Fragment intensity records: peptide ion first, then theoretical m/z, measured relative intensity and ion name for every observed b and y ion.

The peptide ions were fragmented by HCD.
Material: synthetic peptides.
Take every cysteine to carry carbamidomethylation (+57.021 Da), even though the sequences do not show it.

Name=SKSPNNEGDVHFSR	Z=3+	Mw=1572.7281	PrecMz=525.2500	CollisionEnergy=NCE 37
|Product m/z|height|Annotation|
|---:|---:|---:|
|175.119|17|y1|
|216.134|91|b2|
|262.151|33|y2|
|273.643|62|y4(2+)|
|303.166|36|b3|
|323.177|35|y5(2+)|
|380.690|3|y6(2+)|
|409.219|100|y3|
|473.723|6|y8(2+)|
|530.744|12|y9(2+)|
|546.278|82|y4|
|587.765|17|y10(2+)|
|636.292|47|y11(2+)|
|645.347|68|y5|
|679.808|15|y12(2+)|
|757.348|2|b7|
|760.374|18|y6|
|817.395|89|y7|
|929.396|11|b9|
|946.438|34|y8|
|1028.464|2|b10|
|1060.481|46|y9|
|1174.524|34|y10|
//

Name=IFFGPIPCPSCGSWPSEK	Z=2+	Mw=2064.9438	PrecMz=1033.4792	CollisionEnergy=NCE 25
|Product m/z|height|Annotation|
|---:|---:|---:|
|147.113|1|y1|
|261.160|9|b2|
|408.228|2|b3|
|460.240|27|y4|
|465.250|7|b4|
|562.302|11|b5|
|646.320|2|y5|
|675.386|30|b6|
|696.290|33|y12(2+)|
|790.373|1|y7|
|801.358|9|y14(2+)|
|829.869|18|y15(2+)|
|903.403|30|y16(2+)|
|932.470|5|b8|
|950.404|1|y8|
|976.937|5|y17(2+)|
|1134.488|19|y10|
|1294.519|3|y11|
|1391.572|100|y12|
|1601.709|5|y14|
|1606.718|6|b14|
|1658.730|2|y15|
//

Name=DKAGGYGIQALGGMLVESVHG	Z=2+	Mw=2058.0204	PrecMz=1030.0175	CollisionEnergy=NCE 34
|Product m/z|height|Annotation|
|---:|---:|---:|
|213.098|100|y2|
|244.129|9|b2|
|312.167|12|y3|
|315.166|9|b3|
|372.188|3|b4|
|399.199|17|y4|
|429.209|3|b5|
|528.241|15|y5|
|566.293|2|b12(2+)|
|592.273|9|b6|
|594.804|4|b13(2+)|
|627.310|11|y6|
|649.294|8|b7|
|660.324|6|b14(2+)|
|734.385|12|y15(2+)|
|740.394|5|y7|
|762.378|13|b8|
|871.434|3|y8|
|890.437|7|b9|
|928.456|5|y9|
|961.474|9|b10|
|972.504|3|y20(2+)|
|985.477|23|y10|
|992.501|3|b20(2+)|
|1074.558|7|b11|
|1098.561|9|y11|
|1169.598|11|y12|
|1188.601|4|b13|
|1297.657|6|y13|
|1319.641|6|b14|
|1432.725|4|b15|
|1467.762|3|y15|
//

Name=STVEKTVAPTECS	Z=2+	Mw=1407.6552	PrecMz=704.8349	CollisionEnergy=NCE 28
|Product m/z|height|Annotation|
|---:|---:|---:|
|189.087|9|b2|
|266.081|71|y2|
|288.155|3|b3|
|395.123|11|y3|
|417.198|10|b4|
|457.253|2|b9(2+)|
|496.171|4|y4|
|507.777|2|b10(2+)|
|545.293|6|b5|
|572.298|5|b11(2+)|
|593.224|100|y5|
|610.795|2|y11(2+)|
|646.341|8|b6|
|652.314|2|b12(2+)|
|664.261|35|y6|
|745.409|19|b7|
|816.446|64|b8|
|864.377|1|y8|
|913.499|3|b9|
|992.472|5|y9|
|1014.547|7|b10|
|1121.514|8|y10|
|1143.589|24|b11|
|1220.583|5|y11|
//

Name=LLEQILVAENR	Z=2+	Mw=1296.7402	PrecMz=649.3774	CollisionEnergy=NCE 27
|Product m/z|height|Annotation|
|---:|---:|---:|
|175.119|3|y1|
|227.175|48|b2|
|289.162|14|y2|
|356.218|16|b3|
|407.743|1|y7(2+)|
|418.204|16|y3|
|471.772|3|y8(2+)|
|484.277|37|b4|
|489.242|71|y4|
|536.293|4|y9(2+)|
|588.310|66|y5|
|592.835|2|y10(2+)|
|597.361|23|b5|
|701.394|100|y6|
|710.445|8|b6|
|809.513|3|b7|
|814.478|39|y7|
|942.537|26|y8|
|1071.579|32|y9|
|1184.663|3|y10|
//

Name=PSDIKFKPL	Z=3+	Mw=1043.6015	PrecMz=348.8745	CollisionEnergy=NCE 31
|Product m/z|height|Annotation|
|---:|---:|---:|
|132.102|2|y1|
|185.092|9|b2|
|229.155|100|y2|
|300.119|59|b3|
|316.710|5|y5(2+)|
|357.250|11|y3|
|373.252|3|y6(2+)|
|408.734|3|b7(2+)|
|413.203|4|b4|
|474.282|2|y8(2+)|
|504.318|8|y4|
|541.298|1|b5|
|632.413|13|y5|
//